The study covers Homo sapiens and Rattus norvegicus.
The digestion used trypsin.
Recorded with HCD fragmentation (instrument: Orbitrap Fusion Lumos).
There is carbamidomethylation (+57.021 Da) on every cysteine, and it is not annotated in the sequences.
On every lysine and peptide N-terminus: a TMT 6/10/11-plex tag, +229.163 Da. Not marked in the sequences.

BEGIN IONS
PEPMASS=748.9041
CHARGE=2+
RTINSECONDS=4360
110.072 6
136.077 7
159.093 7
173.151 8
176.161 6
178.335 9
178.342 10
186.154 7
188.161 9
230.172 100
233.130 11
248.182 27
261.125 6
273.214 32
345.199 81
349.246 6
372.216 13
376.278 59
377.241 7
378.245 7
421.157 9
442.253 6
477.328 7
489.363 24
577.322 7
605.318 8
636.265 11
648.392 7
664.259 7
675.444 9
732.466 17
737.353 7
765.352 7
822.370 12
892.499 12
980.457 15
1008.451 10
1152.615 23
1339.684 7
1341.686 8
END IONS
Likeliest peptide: DPYCGWIK
Confidence in the match: near certain
Precursor error: +2.5 ppm | Matched intensity: 70% | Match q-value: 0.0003 | Protein match: Semaphorin-6A (SEMA6A, Q9H2E6) | Position in protein: 530-537 | Taxon: Homo sapiens | Observed mass: 1495.794 Da
Annotated peaks:
230.17 tag ion
345.20 b1
376.28 y1
489.36 y2
1152.62 y7
732.47 y4
980.46 a6
892.50 y5
822.37 b5
233.13 int PY-CO
1008.45 b6
421.16 int PYC
675.44 y3
605.32 b3
577.32 a3
737.35 a4
136.08 imm(Y)
664.26 int PYCGW
159.09 imm(W)
765.35 b4
261.13 int PY
442.25 b2